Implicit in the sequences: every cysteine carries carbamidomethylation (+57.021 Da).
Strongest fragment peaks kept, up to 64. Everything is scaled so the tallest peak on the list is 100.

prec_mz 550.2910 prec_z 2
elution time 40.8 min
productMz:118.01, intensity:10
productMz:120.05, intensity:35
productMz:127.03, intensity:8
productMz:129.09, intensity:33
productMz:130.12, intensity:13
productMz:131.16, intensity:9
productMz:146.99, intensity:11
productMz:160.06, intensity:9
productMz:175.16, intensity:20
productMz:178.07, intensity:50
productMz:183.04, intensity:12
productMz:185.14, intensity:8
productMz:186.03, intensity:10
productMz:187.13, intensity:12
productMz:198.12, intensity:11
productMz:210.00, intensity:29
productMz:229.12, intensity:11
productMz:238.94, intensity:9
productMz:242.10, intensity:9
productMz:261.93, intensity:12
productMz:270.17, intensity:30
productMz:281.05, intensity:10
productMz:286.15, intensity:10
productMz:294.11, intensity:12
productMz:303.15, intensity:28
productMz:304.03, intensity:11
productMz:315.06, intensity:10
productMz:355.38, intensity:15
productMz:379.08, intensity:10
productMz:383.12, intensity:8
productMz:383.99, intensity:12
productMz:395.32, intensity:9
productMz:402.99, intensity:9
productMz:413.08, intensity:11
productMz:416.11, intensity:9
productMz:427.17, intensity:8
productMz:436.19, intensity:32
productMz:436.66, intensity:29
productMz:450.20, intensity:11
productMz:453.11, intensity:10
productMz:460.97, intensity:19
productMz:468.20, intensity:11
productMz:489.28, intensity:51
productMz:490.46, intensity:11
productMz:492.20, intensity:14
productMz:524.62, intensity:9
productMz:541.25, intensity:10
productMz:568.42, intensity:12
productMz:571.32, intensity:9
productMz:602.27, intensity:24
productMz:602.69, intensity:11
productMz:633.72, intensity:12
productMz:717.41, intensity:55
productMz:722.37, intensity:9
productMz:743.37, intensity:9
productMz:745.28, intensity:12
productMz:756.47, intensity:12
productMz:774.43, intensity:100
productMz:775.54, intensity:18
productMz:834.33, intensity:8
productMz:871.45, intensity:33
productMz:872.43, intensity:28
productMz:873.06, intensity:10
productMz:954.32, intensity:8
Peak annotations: y1 175.16 | b2 229.12 | y2-NH3 286.15 | y2 303.15 | b4 383.12 | y8++ 436.19 | y4 489.28 | y4 isotope 490.46 | p-H2O++ 541.25 | y5 602.27 | y6 717.41 | y7 774.43 | y7 isotope 775.54 | y8 871.45
ID: LDPGDLSVQR
Match probability: 99%
Other possibilities: nothing close
Modified residues: none; Elemental formula: C46H78N14O17; Theoretical neutral mass: 1098.5669 Da; Explained intensity: 37%; Cleavages seen: 7 of 9

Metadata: Enzyme used for proteolysis: trypsin. Method used for fragmentation: HCD. Fragment m/z values are accurate only to about 0.5.